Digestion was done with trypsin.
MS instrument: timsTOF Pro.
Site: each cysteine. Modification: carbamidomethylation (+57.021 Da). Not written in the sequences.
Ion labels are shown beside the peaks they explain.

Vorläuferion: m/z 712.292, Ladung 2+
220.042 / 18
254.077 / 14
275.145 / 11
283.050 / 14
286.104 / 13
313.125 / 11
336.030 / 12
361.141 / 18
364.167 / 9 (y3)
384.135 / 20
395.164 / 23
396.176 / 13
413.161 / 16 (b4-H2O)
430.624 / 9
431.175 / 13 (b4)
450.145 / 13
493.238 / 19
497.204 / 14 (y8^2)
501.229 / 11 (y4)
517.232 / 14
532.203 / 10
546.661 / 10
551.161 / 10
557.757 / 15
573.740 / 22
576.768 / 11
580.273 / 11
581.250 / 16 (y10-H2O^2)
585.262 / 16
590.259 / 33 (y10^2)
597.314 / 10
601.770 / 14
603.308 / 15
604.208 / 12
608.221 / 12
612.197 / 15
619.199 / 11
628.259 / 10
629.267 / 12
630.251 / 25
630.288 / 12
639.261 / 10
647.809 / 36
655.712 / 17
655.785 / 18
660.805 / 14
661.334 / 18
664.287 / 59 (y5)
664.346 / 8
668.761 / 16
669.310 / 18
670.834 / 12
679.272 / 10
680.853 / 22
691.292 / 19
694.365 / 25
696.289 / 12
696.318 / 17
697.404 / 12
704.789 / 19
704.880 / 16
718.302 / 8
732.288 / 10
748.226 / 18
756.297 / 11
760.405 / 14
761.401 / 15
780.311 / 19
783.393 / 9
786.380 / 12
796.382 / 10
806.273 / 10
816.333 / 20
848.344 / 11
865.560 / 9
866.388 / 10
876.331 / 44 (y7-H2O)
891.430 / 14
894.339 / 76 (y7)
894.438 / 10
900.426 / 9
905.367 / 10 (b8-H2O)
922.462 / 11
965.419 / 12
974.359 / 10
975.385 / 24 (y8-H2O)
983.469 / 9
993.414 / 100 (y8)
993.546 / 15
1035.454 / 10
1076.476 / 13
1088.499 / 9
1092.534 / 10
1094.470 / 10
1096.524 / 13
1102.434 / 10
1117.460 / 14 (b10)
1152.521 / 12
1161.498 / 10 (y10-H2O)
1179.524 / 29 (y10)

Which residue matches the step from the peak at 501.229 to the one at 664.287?
Peak-to-peak difference 163.058; matches tyrosine (Y), residue mass 163.063.

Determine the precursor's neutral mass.
1422.569 Da, the result of (m/z minus 1.00728) times 2.

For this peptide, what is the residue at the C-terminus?
Lysine, K.

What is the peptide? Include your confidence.
DESVVDDYHGCK [very strong]

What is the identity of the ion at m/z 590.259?
The signal at m/z 590.259 is annotated y10^2: the last 10 residues (SVVDDYHGCK), charge 2+.

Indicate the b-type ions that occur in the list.
b4 and b10.

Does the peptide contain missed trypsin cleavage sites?
None were missed.

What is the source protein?
Prolyl endopeptidase (LOC113120672, A0A6P6RLP2, Carassius auratus), residues 11 to 22 (shared; other genes: 6).